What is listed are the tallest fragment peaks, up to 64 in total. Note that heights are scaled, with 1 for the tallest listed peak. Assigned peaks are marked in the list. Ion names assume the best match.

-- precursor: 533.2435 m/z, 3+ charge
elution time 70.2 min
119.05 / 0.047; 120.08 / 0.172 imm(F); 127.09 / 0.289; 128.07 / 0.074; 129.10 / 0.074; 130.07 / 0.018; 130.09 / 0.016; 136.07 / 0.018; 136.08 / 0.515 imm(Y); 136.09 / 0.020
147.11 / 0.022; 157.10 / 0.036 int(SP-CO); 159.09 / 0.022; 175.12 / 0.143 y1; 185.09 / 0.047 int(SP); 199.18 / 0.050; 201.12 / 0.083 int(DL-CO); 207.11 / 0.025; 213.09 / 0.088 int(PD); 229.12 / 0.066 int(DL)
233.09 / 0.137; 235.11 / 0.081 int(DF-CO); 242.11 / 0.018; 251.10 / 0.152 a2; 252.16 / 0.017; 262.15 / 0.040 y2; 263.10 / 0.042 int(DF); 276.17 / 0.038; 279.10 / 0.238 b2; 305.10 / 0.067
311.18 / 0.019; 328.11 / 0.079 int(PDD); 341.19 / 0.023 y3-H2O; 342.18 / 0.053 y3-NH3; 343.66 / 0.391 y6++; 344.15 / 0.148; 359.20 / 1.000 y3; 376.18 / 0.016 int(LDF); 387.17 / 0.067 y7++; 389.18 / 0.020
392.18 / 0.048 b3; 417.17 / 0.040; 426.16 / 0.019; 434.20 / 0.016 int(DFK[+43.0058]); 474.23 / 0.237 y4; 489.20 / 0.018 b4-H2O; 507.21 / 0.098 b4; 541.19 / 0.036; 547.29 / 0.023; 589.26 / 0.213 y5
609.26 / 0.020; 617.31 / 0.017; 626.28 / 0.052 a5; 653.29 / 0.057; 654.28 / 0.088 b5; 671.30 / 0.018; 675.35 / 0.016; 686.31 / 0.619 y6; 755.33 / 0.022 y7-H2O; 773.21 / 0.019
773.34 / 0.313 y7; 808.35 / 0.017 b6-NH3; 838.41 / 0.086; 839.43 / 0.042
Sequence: YDLDFK[+43.0058]SPDDPSR
P(correct): 0.95
Not ruled out: none close
Monoisotopic mass: 1596.7056 Da
Intensity explained: 77%
Source protein: Alpha-enolase (ENO1, P06733)
Position in protein: 257-269
Species: Homo sapiens
Precursor neutral mass: 1596.709 Da
Residues whose order the peaks leave open: Y1-D2

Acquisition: The sample under study is from Homo sapiens. Protease for the digest: trypsin. The method of fragmentation was HCD.